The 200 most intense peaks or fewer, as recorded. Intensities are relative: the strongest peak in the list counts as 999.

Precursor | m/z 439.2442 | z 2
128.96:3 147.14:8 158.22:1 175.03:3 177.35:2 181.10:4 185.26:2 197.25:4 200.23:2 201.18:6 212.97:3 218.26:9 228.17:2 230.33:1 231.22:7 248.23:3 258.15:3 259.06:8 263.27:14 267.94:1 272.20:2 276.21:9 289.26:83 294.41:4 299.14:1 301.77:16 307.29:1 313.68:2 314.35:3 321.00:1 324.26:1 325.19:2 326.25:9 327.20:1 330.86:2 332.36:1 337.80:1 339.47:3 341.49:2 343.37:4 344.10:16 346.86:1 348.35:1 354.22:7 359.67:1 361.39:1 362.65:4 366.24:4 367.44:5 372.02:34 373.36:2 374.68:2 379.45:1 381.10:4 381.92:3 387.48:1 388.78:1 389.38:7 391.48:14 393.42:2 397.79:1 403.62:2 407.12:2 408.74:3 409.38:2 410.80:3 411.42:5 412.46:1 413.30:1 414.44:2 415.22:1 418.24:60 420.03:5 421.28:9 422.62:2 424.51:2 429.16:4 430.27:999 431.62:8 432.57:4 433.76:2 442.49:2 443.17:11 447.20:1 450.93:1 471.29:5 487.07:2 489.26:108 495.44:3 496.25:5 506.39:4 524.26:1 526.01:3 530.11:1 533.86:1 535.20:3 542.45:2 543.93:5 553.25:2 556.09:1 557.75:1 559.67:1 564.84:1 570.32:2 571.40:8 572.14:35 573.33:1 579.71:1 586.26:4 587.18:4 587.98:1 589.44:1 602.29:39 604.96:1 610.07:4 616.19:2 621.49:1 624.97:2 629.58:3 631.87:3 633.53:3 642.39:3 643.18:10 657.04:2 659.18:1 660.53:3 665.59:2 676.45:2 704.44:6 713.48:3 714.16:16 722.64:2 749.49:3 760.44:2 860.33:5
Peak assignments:
- 289.26: y3+
- 418.24: y4+
- 489.26: y5+
- 602.29: y6+
- 572.14: b5-NH3+
- 430.27: precursor-H2O++
- 573.33: b5-NH3+ 13C
Peptide call: QFIAEAAK [almost certain, 99%]
Mods: none; Chemical formula: C40H64N10O12; Precursor mass error: +3.8 ppm; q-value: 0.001; From protein: Phosphoserine aminotransferase (OJ1134F05.4, A3AEA3); Observed mass: 876.474 Da; Residues whose order the peaks leave open: Q1-F2, A6-K8

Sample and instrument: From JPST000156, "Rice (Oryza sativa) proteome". The sample under study is from Oryza sativa. Conditions of this sample: material: undifferentiated cultured cells; extract: tryptic digest; fraction: IEF fraction 4. Enzyme used for proteolysis: trypsin. The instrument was LTQ Orbitrap. MS2 resolution: low (0.5 m/z tolerance).